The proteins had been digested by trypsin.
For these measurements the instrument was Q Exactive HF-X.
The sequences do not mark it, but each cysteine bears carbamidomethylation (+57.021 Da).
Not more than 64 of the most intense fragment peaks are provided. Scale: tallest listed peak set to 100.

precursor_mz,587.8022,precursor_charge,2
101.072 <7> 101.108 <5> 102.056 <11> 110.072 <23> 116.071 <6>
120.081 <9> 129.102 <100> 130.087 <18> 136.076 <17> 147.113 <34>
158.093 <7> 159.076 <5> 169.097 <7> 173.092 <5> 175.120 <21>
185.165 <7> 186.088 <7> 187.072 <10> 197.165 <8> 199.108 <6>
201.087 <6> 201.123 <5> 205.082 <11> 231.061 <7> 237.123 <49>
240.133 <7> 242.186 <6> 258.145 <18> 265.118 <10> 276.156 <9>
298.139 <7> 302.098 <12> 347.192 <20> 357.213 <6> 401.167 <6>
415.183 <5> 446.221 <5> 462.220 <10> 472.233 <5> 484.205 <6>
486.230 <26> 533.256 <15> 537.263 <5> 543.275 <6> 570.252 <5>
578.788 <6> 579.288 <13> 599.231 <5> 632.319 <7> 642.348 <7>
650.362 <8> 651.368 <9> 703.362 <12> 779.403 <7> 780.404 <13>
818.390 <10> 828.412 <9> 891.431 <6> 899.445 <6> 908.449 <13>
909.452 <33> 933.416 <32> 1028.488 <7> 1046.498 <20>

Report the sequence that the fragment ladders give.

Since the precursor at m/z 587.8022 has charge 2+, its neutral mass is 1173.590 Da.

The y ladder begins at 19.018 (water plus a proton) and is read from the C-terminus:
y1 147.113: +128.095 = K
y2 276.156: +129.043 = E
y3 347.192: +71.036 = A
y4 462.220: +115.028 = D
y5 533.256: +71.036 = A
y6 632.319: +99.063 = V
y7 703.362: +71.043 = A
y8 818.390: +115.028 = D
y9 933.416: +115.026 = D
y10 1046.498: +113.082 = L/I
From the last y ion to the whole peptide (MH+): 128.10 = K

From a start of one proton (1.007), the b ions read from the N-terminal end:
b2 242.186: +241.179 = maybe K + L/I; order not shown
b3 357.213: +115.027 = D
b 543.275: +186.062 = maybe W, or A + D, or E + G; order not shown
b 642.348: +99.073 = V
b 828.412: +186.064 = maybe W, or A + D, or E + G; order not shown
b 899.445: +71.033 = A
b 1028.488: +129.043 = E
From the last b ion to the whole peptide (MH+ - H2O): 128.10 = K

The peptide in the match is KLDDAVADAEK, at 1173.588 Da by calculation. The masses do not tell L from I, so that choice is not read from the ladders.

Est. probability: 99%
Identified fragments: 129.102 is y1-H2O | 147.113 is y1 | 933.416 is y9 | 1046.498 is y10 | 347.192 is y3 | 130.087 is y1-NH3 | 258.145 is y2-H2O | 533.256 is y5 | 579.288 is parent-NH3++ | 302.098 is internal DDA | 703.362 is y7 | 102.056 is E immonium | 818.390 is y8 | 462.220 is y4 | 828.412 is b8 | 276.156 is y2 | 1028.488 is b10 | 642.348 is b6 | 632.319 is y6 | 242.186 is b2 | 543.275 is b5 | 899.445 is b9 | 357.213 is b3 | 401.167 is internal DDAV | 101.108 is a1 | 415.183 is internal LDDA